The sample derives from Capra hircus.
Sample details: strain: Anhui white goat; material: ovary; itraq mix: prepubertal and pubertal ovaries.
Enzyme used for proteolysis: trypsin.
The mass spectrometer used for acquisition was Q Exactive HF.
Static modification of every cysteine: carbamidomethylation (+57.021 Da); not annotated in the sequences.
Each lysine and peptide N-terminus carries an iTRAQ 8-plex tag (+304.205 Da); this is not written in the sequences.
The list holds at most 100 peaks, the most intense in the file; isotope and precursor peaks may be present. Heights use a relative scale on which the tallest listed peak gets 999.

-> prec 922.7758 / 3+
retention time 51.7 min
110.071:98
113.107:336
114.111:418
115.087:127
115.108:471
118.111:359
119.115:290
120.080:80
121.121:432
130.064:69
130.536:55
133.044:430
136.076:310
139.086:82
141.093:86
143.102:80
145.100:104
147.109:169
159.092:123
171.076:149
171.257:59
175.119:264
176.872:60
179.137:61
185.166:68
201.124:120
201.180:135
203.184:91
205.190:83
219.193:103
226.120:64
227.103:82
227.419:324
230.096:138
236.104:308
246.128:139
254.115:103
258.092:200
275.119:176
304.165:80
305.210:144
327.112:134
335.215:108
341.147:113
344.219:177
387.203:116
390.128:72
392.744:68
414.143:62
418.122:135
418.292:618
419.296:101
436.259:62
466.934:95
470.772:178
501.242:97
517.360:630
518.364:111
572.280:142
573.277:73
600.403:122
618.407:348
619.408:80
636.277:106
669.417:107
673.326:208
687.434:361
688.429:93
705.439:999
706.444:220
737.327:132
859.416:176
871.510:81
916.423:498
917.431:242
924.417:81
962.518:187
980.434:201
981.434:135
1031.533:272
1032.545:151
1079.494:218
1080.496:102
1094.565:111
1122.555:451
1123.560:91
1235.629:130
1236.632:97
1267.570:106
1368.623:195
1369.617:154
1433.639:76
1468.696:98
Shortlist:
1) LVTSPCCIVTSTYGWTANM[Oxidation]ER, probability 0.99
Mods: oxidation on M19
Molecular formula: C111[13C]7H188N31[15N]O38S3
Calculated mass: 2765.3130 Da
Precursor mass error: -2.7 ppm
Intensity explained: 61%
Backbone bonds with an ion: 12 of 20
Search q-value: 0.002
Neutral mass: 2765.306 Da
Stretches of unproven order: P5-C6, V9-Y13, G14-W15, A17-M19
Peak assignments: 175.119 is y1 | 304.165 is y2 | 636.277 is y5 | 737.327 is y6 | 980.434 is y8 | 418.292 is b1 | 517.360 is b2 | 618.407 is b3 | 705.439 is b4 | 962.518 is b6 | 1122.555 is b7 | 1235.629 is b8 | 501.242 is y4-CH4SO | 673.326 is y6-CH4SO | 916.423 is y8-CH4SO | 1267.570 is y11-CH4SO | 600.403 is b3-H2O | 687.434 is b4-H2O | 1094.565 is a7 | 418.122 is internal-PCC | 133.044 is imm. C(cam) | 136.076 is imm. Y | 159.092 is imm. W | 305.210 is intact tag | 113.107 is tag reporter | 114.111 is tag reporter | 115.108 is tag reporter | 118.111 is tag reporter | 119.115 is tag reporter | 121.121 is tag reporter | 419.296 is b1 iso1 | 518.364 is b2 iso1 | 619.408 is b3 iso1 | 706.444 is b4 iso1 | 917.431 is y8-CH4SO iso1 | 981.434 is y8 iso1 | 1123.560 is b7 iso1 | 1236.632 is b8 iso1